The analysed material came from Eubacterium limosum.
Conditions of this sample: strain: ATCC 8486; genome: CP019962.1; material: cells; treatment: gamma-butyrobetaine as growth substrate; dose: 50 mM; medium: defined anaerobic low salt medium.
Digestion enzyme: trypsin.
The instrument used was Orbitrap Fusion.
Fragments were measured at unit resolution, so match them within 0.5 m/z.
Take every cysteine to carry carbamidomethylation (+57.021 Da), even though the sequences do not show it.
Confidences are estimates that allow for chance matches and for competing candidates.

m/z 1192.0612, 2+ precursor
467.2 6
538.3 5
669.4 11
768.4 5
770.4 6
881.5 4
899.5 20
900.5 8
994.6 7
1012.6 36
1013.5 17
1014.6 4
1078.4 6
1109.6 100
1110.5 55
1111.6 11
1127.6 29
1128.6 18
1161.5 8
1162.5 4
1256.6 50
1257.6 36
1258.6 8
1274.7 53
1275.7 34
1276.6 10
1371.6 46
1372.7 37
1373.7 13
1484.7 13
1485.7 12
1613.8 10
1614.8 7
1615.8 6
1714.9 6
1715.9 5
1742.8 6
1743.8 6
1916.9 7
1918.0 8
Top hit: EVWLLEEIDFPDEVMAYER
Confidence in the match: confident
Close rivals: none in contention
Molecular formula: C109H159N23O35S; Explained intensity: 92%; Bond coverage: 11 of 18; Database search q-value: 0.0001; Neutral mass: 2382.108 Da; Order not shown by the fragments: E1-V2, W3-L5, P11-E13, Y17-R19
Fragment annotation: 467.2: y3 +YER; 538.3: y4 +A; 669.4: y5 +M; 768.4: y6 +V; 1109.6: y9 +PDE; 1256.6: y10 +F; 1371.6: y11 +D; 1484.7: y12 +I; 1613.8: y13 +E; 1742.8: y14 +E; 1078.4: y17++ +WLL; 770.4: b6; 899.5: b7 +E; 1012.6: b8 +I; 1127.6: b9 +D; 1274.7: b10 +F; 1615.8: b13 +PDE; 1714.9: b14 +V; 1916.9: b16 +MA; 881.5: b7-H2O; 994.6: b8-H2O; 900.5: b7 isotope; 1013.5: b8 isotope; 1110.5: y9 isotope; 1128.6: b9 isotope; 1257.6: y10 isotope; 1275.7: b10 isotope; 1372.7: y11 isotope; 1485.7: y12 isotope; 1614.8: y13 isotope; 1715.9: b14 isotope; 1743.8: y14 isotope; 1918.0: b16 isotope